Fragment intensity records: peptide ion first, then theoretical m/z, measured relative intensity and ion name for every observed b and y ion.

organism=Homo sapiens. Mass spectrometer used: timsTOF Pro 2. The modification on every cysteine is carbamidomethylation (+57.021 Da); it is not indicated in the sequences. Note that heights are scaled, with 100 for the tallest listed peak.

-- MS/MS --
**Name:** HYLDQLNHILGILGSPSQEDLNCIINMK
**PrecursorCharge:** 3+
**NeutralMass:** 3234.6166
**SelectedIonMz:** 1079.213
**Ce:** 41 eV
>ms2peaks
- 392.196 [66%] (y3)
- 414.214 [55%] (b3)
- 505.280 [44%] (y4)
- 511.246 [51%] (b8^2+)
- 529.241 [46%] (b4)
- 567.788 [87%] (b9^2+)
- 624.330 [70%] (b10^2+)
- 652.841 [66%] (b11^2+)
- 657.299 [46%] (b5)
- 709.383 [95%] (b12^2+)
- 765.925 [92%] (b13^2+)
- 781.371 [100%] (y13^2+)
- 794.436 [92%] (b14^2+)
- 837.952 [51%] (b15^2+)
- 853.398 [15%] (y15^2+)
- 892.438 [35%] (y7)
- 909.940 [62%] (y16^2+)
- 929.994 [45%] (b17^2+)
- 994.023 [58%] (b18^2+)
- 994.993 [72%] (y18^2+)
- 1005.522 [8%] (y8)
- 1021.485 [52%] (b8)
- 1108.077 [83%] (y20^2+)
- 1116.058 [51%] (b20^2+)
- 1120.549 [45%] (y9)
- 1172.600 [62%] (b21^2+)
- 1247.653 [16%] (b10)
- 1249.592 [36%] (y10)
- 1290.170 [69%] (y23^2+)
- 1417.759 [30%] (b12)
- 1464.682 [62%] (y12)
- 1479.743 [68%] (b26^2+)
- 1561.735 [39%] (y13)
- 1674.896 [48%] (b15)

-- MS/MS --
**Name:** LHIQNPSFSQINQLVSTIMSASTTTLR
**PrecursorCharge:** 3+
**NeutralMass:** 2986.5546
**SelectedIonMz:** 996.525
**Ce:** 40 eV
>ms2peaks
- 364.234 [13%] (b3)
- 389.251 [38%] (y3)
- 490.298 [23%] (y4)
- 492.293 [36%] (b4)
- 591.346 [34%] (y5)
- 606.336 [20%] (b5)
- 633.336 [31%] (b11^2+)
- 634.829 [29%] (y12^2+)
- 678.378 [51%] (y6)
- 684.364 [24%] (y13^2+)
- 740.906 [32%] (y14^2+)
- 749.415 [49%] (y7)
- 754.386 [35%] (b13^2+)
- 790.421 [22%] (b7)
- 810.928 [32%] (b14^2+)
- 836.447 [45%] (y8)
- 860.462 [27%] (b15^2+)
- 903.979 [28%] (b16^2+)
- 937.489 [71%] (b8)
- 954.502 [46%] (b17^2+)
- 967.488 [100%] (y9)
- 982.528 [15%] (y18^2+)
- 1011.044 [23%] (b18^2+)
- 1024.521 [16%] (b9)
- 1080.572 [22%] (y10)
- 1120.081 [26%] (b20^2+)
- 1152.580 [9%] (b10)
- 1181.620 [16%] (y11)
- 1191.620 [21%] (y22^2+)
- 1249.639 [8%] (b23^2+)
- 1265.664 [8%] (b11)
- 1268.651 [24%] (y12)
- 1350.687 [28%] (b25^2+)
- 1367.720 [7%] (y13)
- 1369.213 [7%] (y25^2+)
- 1480.804 [14%] (y14)
- 1507.765 [13%] (b13)

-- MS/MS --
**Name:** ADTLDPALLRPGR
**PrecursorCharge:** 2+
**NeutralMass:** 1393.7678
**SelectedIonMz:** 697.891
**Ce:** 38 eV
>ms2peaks
- 288.119 [50%] (b3)
- 329.193 [74%] (y3)
- 485.294 [51%] (y4)
- 516.230 [73%] (b5)
- 684.320 [47%] (b7)
- 711.462 [40%] (y6)
- 782.500 [32%] (y7)
- 797.404 [47%] (b8)
- 879.552 [100%] (y8)
- 994.579 [65%] (y9)
- 1066.589 [39%] (b10)
- 1220.663 [37%] (b12)

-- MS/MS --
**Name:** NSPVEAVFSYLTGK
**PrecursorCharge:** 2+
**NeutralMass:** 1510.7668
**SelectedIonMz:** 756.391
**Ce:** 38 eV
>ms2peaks
- 299.135 [66%] (b3)
- 305.182 [12%] (y3)
- 398.203 [43%] (b4)
- 418.266 [61%] (y4)
- 527.246 [99%] (b5)
- 581.329 [39%] (y5)
- 598.283 [49%] (b6)
- 668.361 [47%] (y6)
- 697.352 [51%] (b7)
- 815.430 [42%] (y7)
- 844.420 [36%] (b8)
- 914.498 [49%] (y8)
- 985.535 [47%] (y9)
- 1094.515 [14%] (b10)
- 1114.578 [100%] (y10)
- 1213.646 [34%] (y11)
- 1310.699 [36%] (y12)

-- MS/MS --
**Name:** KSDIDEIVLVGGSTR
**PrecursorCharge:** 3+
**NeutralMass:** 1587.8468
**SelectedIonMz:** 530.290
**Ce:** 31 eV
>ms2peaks
- 276.167 [13%] (y2)
- 331.161 [8%] (b3)
- 345.201 [10%] (y7^2+)
- 363.199 [9%] (y3)
- 420.220 [9%] (y4)
- 444.245 [9%] (b4)
- 477.242 [100%] (y5)
- 507.279 [12%] (b9^2+)
- 556.814 [4%] (b10^2+)
- 559.272 [22%] (b5)
- 576.310 [13%] (y6)
- 687.367 [4%] (y13^2+)
- 688.315 [69%] (b6)
- 689.394 [59%] (y7)
- 788.462 [16%] (y8)
- 801.399 [12%] (b7)
- 900.467 [40%] (b8)
- 901.547 [6%] (y9)
- 1013.551 [14%] (b9)

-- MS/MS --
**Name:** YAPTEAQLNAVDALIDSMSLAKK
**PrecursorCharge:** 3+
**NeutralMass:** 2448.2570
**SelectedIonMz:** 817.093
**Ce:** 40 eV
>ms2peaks
- 346.245 [42%] (y3)
- 496.776 [38%] (y9^2+)
- 546.361 [15%] (y5)
- 553.318 [37%] (y10^2+)
- 588.836 [31%] (y11^2+)
- 633.288 [100%] (b6)
- 646.350 [54%] (y12^2+)
- 677.401 [21%] (y6)
- 761.346 [28%] (b7)
- 764.433 [25%] (y7)
- 788.424 [83%] (y15^2+)
- 844.966 [69%] (y16^2+)
- 874.430 [41%] (b8)
- 879.460 [50%] (y8)
- 908.995 [80%] (y17^2+)
- 944.514 [47%] (y18^2+)
- 992.544 [55%] (y9)
- 1009.035 [45%] (y19^2+)
- 1059.510 [29%] (b10)
- 1059.559 [46%] (y20^2+)
- 1105.629 [42%] (y10)
- 1108.086 [93%] (y21^2+)
- 1152.083 [26%] (b22^2+)
- 1158.579 [35%] (b11)
- 1176.666 [42%] (y11)
- 1291.693 [52%] (y12)
- 1688.925 [18%] (y16)

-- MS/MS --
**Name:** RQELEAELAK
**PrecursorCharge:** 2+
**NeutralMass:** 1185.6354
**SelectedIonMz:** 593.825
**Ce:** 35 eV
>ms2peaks
- 218.150 [54%] (y2)
- 331.234 [40%] (y3)
- 414.210 [93%] (b3)
- 460.277 [5%] (y4)
- 527.294 [54%] (b4)
- 531.314 [36%] (y5)
- 656.336 [48%] (b5)
- 727.373 [37%] (b6)
- 773.440 [35%] (y7)
- 856.416 [100%] (b7)
- 902.483 [45%] (y8)
- 969.500 [75%] (b8)
- 1030.542 [6%] (y9)
- 1040.537 [23%] (b9)

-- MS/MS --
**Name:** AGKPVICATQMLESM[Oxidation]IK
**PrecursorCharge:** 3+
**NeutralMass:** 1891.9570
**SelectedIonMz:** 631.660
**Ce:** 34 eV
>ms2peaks
- 260.197 [11%] (y2)
- 354.214 [9%] (b4)
- 363.702 [11%] (b7^2+)
- 368.699 [9%] (y6^2+)
- 399.221 [10%] (b8^2+)
- 407.232 [10%] (y3)
- 434.219 [12%] (y7^2+)
- 449.744 [18%] (b9^2+)
- 453.282 [37%] (b5)
- 494.264 [36%] (y4)
- 498.249 [12%] (y8^2+)
- 513.774 [20%] (b10^2+)
- 548.772 [10%] (y9^2+)
- 566.366 [19%] (b6)
- 579.294 [12%] (b11^2+)
- 584.291 [11%] (y10^2+)
- 623.307 [80%] (y5)
- 635.836 [17%] (b12^2+)
- 664.306 [16%] (y11^2+)
- 700.357 [8%] (b13^2+)
- 726.397 [30%] (b7)
- 736.391 [100%] (y6)
- 770.383 [16%] (y13^2+)
- 797.434 [42%] (b8)
- 818.909 [12%] (y14^2+)
- 867.431 [64%] (y7)
- 898.482 [30%] (b9)
- 995.490 [17%] (y8)
- 1026.540 [19%] (b10)
- 1096.538 [12%] (y9)
- 1157.581 [7%] (b11)
- 1167.575 [7%] (y10)
- 1270.665 [1%] (b12)
- 1327.605 [3%] (y11)

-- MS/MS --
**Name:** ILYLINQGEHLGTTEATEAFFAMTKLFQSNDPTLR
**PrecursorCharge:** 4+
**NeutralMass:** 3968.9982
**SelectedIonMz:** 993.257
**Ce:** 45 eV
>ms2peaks
- 802.405 [46%] (y7)
- 811.422 [40%] (y14^2+)
- 927.983 [65%] (b17^2+)
- 992.505 [100%] (b18^2+)
- 994.009 [52%] (y17^2+)
- 1058.530 [74%] (y18^2+)
- 1101.557 [61%] (b20^2+)
- 1109.054 [40%] (y19^2+)
- 1209.094 [49%] (y21^2+)
- 1556.756 [23%] (y28^2+)

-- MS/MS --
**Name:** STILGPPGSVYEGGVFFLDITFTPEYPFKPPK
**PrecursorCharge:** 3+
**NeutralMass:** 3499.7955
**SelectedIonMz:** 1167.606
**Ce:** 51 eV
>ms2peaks
- 302.171 [88%] (b3)
- 341.218 [73%] (y3)
- 415.255 [61%] (b4)
- 472.277 [71%] (b5)
- 551.800 [100%] (y9^2+)
- 569.329 [57%] (b6)
- 602.324 [79%] (y10^2+)
- 666.382 [75%] (b7)
- 675.858 [77%] (y11^2+)
- 713.434 [19%] (y6)
- 723.404 [63%] (b8)
- 726.382 [63%] (y12^2+)
- 782.924 [56%] (y13^2+)
- 876.498 [79%] (y7)
- 909.504 [58%] (b10)
- 970.514 [64%] (y16^2+)
- 1005.540 [57%] (y8)
- 1072.567 [25%] (b11)
- 1102.593 [45%] (y9)
- 1122.093 [58%] (y19^2+)
- 1201.610 [31%] (b12)
- 1203.641 [75%] (y10)
- 1296.657 [67%] (y22^2+)
- 1389.707 [46%] (y24^2+)
- 1414.721 [36%] (b15)
- 1451.757 [37%] (y12)
- 1515.270 [74%] (y27^2+)

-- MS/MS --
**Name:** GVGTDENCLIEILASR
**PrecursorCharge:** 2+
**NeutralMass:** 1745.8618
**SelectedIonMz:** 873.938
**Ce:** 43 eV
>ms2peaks
- 262.151 [22%] (y2)
- 315.166 [57%] (b4)
- 333.188 [33%] (y3)
- 430.193 [18%] (b5)
- 446.272 [68%] (y4)
- 559.236 [22%] (b6)
- 559.356 [84%] (y5)
- 673.279 [3%] (b7)
- 688.399 [100%] (y6)
- 801.483 [51%] (y7)
- 833.309 [18%] (b8)
- 914.567 [73%] (y8)
- 946.393 [25%] (b9)
- 1059.478 [18%] (b10)
- 1074.598 [37%] (y9)
- 1188.520 [4%] (b11)
- 1188.641 [23%] (y10)
- 1301.604 [20%] (b12)
- 1317.683 [27%] (y11)
- 1414.688 [22%] (b13)
- 1432.710 [15%] (y12)

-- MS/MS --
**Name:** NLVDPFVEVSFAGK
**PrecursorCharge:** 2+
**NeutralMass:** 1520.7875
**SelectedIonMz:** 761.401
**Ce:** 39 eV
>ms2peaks
- 204.134 [16%] (y2)
- 228.134 [17%] (b2)
- 327.203 [100%] (b3)
- 422.240 [16%] (y4)
- 442.230 [28%] (b4)
- 509.272 [42%] (y5)
- 539.282 [20%] (b5)
- 608.340 [17%] (y6)
- 686.351 [19%] (b6)
- 737.383 [13%] (y7)
- 785.419 [12%] (b7)
- 836.451 [32%] (y8)
- 914.462 [9%] (b8)
- 983.520 [17%] (y9)
- 1080.572 [34%] (y10)
- 1195.599 [48%] (y11)
- 1294.668 [16%] (y12)
- 1318.668 [2%] (b12)

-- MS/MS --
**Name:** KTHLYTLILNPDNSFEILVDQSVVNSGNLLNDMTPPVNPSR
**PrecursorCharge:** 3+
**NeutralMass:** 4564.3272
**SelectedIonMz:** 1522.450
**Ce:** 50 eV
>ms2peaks
- 473.247 [66%] (y4)
- 643.356 [37%] (b5)
- 669.368 [52%] (y6)
- 766.421 [85%] (y7)
- 867.468 [59%] (y8)
- 998.509 [49%] (y9)
- 1012.515 [8%] (y19^2+)
- 1164.118 [100%] (b20^2+)
- 1227.579 [41%] (y11)
- 1523.822 [65%] (b13)

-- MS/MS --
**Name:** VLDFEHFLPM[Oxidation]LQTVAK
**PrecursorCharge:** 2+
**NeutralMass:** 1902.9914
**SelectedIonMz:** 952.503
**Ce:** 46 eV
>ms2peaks
- 328.187 [85%] (b3)
- 418.266 [75%] (y4)
- 546.325 [46%] (y5)
- 604.298 [17%] (b5)
- 741.357 [57%] (b6)
- 806.444 [23%] (y7)
- 888.425 [53%] (b7)
- 903.497 [100%] (y8)
- 1001.509 [98%] (b8)
- 1016.581 [26%] (y9)
- 1098.562 [32%] (b9)
- 1163.649 [41%] (y10)
- 1300.708 [26%] (y11)